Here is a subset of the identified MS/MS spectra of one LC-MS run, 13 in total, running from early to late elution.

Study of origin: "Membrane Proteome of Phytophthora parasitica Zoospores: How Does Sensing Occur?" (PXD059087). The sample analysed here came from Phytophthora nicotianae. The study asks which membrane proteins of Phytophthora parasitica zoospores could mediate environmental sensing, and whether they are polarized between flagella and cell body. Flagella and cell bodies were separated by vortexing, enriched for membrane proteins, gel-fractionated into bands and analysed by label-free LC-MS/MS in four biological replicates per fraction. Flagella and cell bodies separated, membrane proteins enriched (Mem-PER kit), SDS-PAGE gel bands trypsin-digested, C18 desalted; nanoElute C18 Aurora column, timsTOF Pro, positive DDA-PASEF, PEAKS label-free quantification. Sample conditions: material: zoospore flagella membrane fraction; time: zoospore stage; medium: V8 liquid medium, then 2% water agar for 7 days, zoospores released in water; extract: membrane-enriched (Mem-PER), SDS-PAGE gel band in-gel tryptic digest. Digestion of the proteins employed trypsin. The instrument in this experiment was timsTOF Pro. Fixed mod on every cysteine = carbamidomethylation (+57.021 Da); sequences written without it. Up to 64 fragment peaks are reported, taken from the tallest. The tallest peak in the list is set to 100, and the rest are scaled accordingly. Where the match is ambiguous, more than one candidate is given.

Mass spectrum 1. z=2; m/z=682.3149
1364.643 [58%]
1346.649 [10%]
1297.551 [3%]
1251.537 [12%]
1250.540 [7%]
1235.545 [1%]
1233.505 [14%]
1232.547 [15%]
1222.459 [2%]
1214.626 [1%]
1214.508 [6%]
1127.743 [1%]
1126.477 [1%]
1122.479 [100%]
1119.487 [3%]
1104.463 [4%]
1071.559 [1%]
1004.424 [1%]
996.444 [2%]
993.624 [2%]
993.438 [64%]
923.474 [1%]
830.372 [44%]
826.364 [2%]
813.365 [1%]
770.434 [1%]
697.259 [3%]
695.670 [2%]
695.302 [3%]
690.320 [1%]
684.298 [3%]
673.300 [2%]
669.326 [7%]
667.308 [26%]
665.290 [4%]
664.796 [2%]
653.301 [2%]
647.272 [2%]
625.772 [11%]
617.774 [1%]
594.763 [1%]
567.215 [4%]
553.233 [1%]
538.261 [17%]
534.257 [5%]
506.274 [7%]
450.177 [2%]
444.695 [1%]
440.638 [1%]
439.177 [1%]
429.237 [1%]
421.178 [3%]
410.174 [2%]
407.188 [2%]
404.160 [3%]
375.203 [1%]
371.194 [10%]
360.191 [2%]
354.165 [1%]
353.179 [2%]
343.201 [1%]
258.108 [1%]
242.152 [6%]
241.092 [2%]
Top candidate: LQEYYEYEAR - confident
Modifications: none
Cleavages seen: 7 of 9
Residues whose order the peaks leave open: E8-R10
Fragment matches: 375.20 = y3, 538.26 = y4, 667.31 = y5, 830.37 = y6, 993.44 = y7, 1122.48 = y8, 1250.54 = y9, 625.77 = y9(2+), 242.15 = b2, 371.19 = b3, 534.26 = b4, 826.36 = b6, 1104.46 = y8-H2O, 553.23 = y8-NH3(2+), 1233.51 = y9-NH3, 353.18 = b3-H2O, 354.17 = b3-NH3, 343.20 = a3, 258.11 = int. QE

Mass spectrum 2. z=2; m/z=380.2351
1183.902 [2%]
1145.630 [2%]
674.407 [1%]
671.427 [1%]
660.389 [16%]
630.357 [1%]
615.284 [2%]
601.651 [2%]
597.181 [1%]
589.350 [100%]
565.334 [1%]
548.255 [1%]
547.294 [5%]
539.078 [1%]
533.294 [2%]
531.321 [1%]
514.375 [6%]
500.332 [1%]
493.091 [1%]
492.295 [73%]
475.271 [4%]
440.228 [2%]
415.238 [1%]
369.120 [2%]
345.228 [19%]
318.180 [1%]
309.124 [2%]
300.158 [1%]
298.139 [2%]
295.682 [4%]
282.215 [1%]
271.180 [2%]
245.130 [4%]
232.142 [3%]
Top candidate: VAPFLGR - probable
Modifications: none
Cleavages seen: 5 of 6
Residues whose order the peaks leave open: G6-R7
Fragment matches: 232.14 = y2, 345.23 = y3, 492.30 = y4, 589.35 = y5, 660.39 = y6, 415.24 = b4, 475.27 = y4-NH3, 245.13 = int. PF

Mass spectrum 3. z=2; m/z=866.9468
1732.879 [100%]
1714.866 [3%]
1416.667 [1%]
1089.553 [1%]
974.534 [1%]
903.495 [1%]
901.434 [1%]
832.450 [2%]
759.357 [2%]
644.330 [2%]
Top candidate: DKTDALDAAGNTTAAIGK - probable
Modifications: none
Cleavages seen: 5 of 17
Residues whose order the peaks leave open: D1-L6, G10-A15, I16-K18
Fragment matches: 832.45 = y9, 903.50 = y10, 974.53 = y11, 1089.55 = y12, 644.33 = b6, 759.36 = b7, 901.43 = b9, 1416.67 = b15, 1732.88 = precursor

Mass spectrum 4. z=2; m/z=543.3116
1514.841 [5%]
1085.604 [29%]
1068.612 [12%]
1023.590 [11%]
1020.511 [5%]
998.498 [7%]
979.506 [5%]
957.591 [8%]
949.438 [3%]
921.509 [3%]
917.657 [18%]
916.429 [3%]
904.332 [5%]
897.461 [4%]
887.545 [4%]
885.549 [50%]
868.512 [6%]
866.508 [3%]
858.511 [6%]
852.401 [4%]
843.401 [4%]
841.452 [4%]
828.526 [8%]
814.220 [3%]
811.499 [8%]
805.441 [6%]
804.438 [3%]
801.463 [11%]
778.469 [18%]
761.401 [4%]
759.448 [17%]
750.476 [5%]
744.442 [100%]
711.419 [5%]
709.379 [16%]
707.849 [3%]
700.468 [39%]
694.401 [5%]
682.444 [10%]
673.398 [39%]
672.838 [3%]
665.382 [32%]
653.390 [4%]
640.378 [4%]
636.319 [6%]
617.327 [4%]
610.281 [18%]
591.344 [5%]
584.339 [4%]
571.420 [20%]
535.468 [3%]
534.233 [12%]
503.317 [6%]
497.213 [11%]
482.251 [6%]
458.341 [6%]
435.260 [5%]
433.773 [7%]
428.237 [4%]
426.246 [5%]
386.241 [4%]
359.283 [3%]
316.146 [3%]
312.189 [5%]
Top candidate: EAGQEIVIVK - confident
Modifications: none
Cleavages seen: 5 of 9
Residues whose order the peaks leave open: E1-A2, V7-K10
Fragment matches: 458.34 = y4, 571.42 = y5, 700.47 = y6, 828.53 = y7, 885.55 = y8, 811.50 = y7-NH3, 921.51 = b9-H2O

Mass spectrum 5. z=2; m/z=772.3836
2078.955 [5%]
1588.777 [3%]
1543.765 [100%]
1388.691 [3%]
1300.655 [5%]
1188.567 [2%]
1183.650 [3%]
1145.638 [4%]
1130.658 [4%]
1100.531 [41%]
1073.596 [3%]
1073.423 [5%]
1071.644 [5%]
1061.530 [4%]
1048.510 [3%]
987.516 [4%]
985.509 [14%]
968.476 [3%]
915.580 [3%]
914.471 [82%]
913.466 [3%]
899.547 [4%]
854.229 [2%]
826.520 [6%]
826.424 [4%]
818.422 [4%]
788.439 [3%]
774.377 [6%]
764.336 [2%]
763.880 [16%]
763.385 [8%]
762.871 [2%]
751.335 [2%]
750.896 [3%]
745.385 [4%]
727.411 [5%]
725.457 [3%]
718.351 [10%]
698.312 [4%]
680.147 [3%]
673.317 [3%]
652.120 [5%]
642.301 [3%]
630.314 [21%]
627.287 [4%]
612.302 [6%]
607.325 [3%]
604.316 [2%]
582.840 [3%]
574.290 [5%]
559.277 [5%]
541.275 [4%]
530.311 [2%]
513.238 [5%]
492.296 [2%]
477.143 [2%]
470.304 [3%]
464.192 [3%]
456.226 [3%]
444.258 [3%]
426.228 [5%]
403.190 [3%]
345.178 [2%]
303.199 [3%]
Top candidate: GVSSLDAPVSGGDVGAR - probable
Modifications: none
Cleavages seen: 7 of 16
Residues whose order the peaks leave open: G1-S3, S4-L5, P8-V9, G12-R17
Fragment matches: 574.29 = y6, 718.35 = y8, 914.47 = y10, 985.51 = y11, 1100.53 = y12, 1300.66 = y14, 559.28 = b6, 630.31 = b7, 826.42 = b9, 913.47 = b10, 968.48 = y11-NH3, 426.23 = b5-H2O, 612.30 = b7-H2O, 763.39 = precursor-H2O(2+), 763.88 = precursor-NH3(2+)

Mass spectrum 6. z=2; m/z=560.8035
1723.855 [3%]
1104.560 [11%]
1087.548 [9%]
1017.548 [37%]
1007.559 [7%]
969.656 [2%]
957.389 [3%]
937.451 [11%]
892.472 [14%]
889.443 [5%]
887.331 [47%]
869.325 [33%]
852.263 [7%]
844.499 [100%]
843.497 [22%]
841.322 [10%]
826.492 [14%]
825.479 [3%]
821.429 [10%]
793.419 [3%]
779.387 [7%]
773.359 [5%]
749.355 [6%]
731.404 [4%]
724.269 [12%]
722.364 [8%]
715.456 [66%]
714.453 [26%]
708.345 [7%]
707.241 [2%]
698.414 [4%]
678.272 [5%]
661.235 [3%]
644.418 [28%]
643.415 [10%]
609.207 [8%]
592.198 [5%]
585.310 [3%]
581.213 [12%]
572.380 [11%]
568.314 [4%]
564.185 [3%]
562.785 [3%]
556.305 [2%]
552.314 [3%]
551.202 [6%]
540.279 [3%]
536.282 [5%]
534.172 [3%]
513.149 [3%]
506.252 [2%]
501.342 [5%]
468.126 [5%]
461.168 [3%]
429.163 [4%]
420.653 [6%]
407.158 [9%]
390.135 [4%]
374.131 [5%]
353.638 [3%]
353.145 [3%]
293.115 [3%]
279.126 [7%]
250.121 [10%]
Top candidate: NYEAAAQLIK - probable
Modifications: none
Cleavages seen: 5 of 9
Residues whose order the peaks leave open: N1-Y2, Q7-K10
Fragment matches: 501.34 = y4, 572.38 = y5, 643.42 = y6, 714.45 = y7, 843.50 = y8, 407.16 = b3, 825.48 = y8-H2O, 390.14 = b3-NH3, 461.17 = b4-NH3, 250.12 = a2

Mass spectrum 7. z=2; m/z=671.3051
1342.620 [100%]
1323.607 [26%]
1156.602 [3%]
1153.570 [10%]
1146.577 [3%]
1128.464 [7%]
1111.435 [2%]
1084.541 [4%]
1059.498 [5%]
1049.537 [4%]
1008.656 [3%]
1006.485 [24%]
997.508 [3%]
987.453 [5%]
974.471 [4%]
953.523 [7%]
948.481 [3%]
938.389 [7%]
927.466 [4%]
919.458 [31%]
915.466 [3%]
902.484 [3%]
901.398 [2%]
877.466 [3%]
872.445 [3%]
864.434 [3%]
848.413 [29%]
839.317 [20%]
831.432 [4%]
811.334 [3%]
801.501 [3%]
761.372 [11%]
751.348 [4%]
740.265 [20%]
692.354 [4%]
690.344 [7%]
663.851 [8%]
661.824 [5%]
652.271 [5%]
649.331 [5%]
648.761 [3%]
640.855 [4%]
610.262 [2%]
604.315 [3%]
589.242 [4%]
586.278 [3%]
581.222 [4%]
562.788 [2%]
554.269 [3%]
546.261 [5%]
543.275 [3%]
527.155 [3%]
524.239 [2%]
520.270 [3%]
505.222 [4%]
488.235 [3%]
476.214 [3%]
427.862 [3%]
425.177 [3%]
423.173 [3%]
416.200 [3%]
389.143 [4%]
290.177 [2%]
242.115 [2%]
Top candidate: MGFSASATDAIDR - probable
Modifications: none
Cleavages seen: 6 of 12
Residues whose order the peaks leave open: M1-G2, T8-R13
Fragment matches: 690.34 = y6, 761.37 = y7, 848.41 = y8, 919.46 = y9, 1006.49 = y10, 1153.57 = y11, 423.17 = b4, 652.27 = b7, 416.20 = y8-NH3(2+)

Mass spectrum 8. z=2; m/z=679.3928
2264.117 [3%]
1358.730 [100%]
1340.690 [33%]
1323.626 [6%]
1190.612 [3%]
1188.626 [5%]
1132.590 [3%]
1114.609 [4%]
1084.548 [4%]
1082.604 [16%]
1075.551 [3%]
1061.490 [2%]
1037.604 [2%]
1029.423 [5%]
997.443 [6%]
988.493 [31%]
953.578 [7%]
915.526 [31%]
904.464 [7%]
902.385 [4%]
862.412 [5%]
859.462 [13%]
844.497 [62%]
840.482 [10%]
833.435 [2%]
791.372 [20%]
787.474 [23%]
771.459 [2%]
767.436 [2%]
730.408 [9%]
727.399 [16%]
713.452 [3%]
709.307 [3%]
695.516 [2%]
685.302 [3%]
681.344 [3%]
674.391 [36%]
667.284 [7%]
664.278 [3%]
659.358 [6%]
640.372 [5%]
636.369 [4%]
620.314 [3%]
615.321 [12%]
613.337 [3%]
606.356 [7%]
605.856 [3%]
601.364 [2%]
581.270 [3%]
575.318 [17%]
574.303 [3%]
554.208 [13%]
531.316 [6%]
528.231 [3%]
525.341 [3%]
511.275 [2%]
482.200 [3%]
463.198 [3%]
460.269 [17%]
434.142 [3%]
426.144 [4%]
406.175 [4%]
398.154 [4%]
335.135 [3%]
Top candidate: FKELISDLPAPK - probable
Modifications: none
Cleavages seen: 8 of 11
Residues whose order the peaks leave open: L8-A10, P11-K12
Fragment matches: 525.34 = y5, 640.37 = y6, 727.40 = y7, 840.48 = y8, 953.58 = y9, 1082.60 = y10, 605.86 = y11(2+), 833.44 = b7, 1114.61 = b10
Probable second peptide in the scan: EPGCAGLVDLATR [z=2] - 575.32 = y5, 685.30 = b7, 915.53 = y9, 1075.55 = y10

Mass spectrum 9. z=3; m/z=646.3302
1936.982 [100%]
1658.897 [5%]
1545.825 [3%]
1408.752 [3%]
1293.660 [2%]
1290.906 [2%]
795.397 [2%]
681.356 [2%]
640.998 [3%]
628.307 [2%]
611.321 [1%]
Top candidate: DYLHVIASDKNTYELR - probable
Modifications: none
Cleavages seen: 6 of 15
Residues whose order the peaks leave open: D1-Y2, I6-K10, T12-R16
Fragment matches: 681.36 = y5, 795.40 = y6, 1408.75 = y12, 1545.83 = y13, 1658.90 = y14, 628.31 = b5, 1936.98 = precursor

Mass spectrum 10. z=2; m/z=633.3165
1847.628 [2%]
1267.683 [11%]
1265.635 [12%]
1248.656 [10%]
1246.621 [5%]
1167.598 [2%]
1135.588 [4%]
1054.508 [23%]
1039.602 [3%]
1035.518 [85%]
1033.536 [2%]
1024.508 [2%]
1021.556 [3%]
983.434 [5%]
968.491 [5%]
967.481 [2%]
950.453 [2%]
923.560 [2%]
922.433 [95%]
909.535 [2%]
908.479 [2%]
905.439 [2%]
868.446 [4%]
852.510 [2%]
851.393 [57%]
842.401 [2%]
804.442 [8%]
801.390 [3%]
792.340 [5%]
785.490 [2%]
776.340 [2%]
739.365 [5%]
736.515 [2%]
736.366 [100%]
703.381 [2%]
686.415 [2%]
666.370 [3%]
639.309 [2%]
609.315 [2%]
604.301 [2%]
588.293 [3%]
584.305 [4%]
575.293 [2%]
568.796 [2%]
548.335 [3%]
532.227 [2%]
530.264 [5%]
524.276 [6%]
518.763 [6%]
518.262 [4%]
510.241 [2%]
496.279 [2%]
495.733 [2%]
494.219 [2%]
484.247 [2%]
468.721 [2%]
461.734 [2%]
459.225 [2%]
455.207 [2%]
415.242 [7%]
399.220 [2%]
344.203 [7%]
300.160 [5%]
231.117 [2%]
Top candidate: MVIADPDTFTR - confident
Modifications: none
Cleavages seen: 5 of 10
Residues whose order the peaks leave open: M1-V2, D7-R11
Fragment matches: 639.31 = y5, 736.37 = y6, 851.39 = y7, 922.43 = y8, 1035.52 = y9, 518.26 = y9(2+), 231.12 = b2, 344.20 = b3, 415.24 = b4, 530.26 = b5, 609.32 = b6-H2O

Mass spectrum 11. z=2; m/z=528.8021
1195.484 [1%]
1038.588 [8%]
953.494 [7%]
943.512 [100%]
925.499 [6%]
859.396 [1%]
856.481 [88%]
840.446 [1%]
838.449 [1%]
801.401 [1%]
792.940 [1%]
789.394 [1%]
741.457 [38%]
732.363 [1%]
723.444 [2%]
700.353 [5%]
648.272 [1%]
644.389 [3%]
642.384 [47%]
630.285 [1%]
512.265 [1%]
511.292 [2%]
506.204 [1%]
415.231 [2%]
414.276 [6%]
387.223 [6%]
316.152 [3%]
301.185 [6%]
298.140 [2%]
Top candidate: LSDVLDIGPK - confident
Modifications: none
Cleavages seen: 6 of 9
Residues whose order the peaks leave open: L5-D6, G8-K10
Fragment matches: 301.19 = y3, 414.28 = y4, 642.38 = y6, 741.46 = y7, 856.48 = y8, 943.51 = y9, 316.15 = b3, 511.29 = y5-H2O, 723.44 = y7-H2O, 925.50 = y9-H2O, 298.14 = b3-H2O

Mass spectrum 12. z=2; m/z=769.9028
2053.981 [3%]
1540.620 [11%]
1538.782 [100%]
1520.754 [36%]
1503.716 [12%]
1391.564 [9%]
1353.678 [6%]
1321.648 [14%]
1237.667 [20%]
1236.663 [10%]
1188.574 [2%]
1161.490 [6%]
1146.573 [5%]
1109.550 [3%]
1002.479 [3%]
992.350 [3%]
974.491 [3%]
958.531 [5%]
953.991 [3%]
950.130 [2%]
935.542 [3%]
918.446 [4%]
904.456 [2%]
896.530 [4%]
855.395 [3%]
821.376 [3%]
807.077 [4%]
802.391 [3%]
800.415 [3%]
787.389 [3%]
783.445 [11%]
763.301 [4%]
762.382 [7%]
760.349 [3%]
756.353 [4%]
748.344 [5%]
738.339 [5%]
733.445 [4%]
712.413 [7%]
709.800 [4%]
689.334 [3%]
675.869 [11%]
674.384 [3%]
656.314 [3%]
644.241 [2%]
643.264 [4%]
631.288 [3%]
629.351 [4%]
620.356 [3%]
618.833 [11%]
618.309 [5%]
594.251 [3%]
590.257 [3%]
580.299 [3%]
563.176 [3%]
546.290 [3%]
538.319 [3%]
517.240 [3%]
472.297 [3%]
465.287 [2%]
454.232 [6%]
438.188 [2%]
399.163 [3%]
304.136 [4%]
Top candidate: TSNPDQIAFVTAFK - probable
Modifications: none
Cleavages seen: 5 of 13
Residues whose order the peaks leave open: T1-S2, P4-Q6, F9-K14
Fragment matches: 712.41 = y6, 783.45 = y7, 896.53 = y8, 1236.66 = y11, 618.83 = y11(2+), 675.87 = y12(2+), 643.26 = b6, 756.35 = b7, 738.34 = b7-H2O, 1538.78 = precursor

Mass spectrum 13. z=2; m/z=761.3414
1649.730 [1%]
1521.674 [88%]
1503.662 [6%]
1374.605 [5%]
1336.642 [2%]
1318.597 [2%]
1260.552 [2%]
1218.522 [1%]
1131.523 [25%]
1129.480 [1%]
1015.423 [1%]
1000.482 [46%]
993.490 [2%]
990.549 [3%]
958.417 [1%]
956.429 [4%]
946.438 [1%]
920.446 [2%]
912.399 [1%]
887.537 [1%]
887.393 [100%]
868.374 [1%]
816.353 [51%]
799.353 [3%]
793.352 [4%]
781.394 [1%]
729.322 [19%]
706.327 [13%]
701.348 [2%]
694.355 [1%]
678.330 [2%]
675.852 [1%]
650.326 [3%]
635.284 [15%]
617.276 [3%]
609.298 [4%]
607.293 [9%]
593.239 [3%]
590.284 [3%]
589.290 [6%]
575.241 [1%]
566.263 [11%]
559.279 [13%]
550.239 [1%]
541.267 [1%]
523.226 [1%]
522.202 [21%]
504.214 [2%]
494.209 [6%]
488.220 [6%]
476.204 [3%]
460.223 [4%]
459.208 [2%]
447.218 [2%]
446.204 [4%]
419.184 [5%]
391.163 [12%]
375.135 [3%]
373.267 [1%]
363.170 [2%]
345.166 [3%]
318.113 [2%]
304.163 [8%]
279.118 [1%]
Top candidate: FGGEMIASYFDER - confident
Modifications: none
Cleavages seen: 10 of 12
Residues whose order the peaks leave open: E12-R13
Fragment matches: 304.16 = y2, 419.18 = y3, 566.26 = y4, 729.32 = y5, 816.35 = y6, 887.39 = y7, 1000.48 = y8, 1131.52 = y9, 1260.55 = y10, 1374.61 = y12, 391.16 = b4, 522.20 = b5, 635.28 = b6, 706.33 = b7, 793.35 = b8, 956.43 = b9, 1218.52 = b11, 617.28 = b6-H2O, 363.17 = a4, 494.21 = a5, 607.29 = a6, 678.33 = a7, 1521.67 = precursor, 318.11 = int. GEM, 375.14 = int. GGEM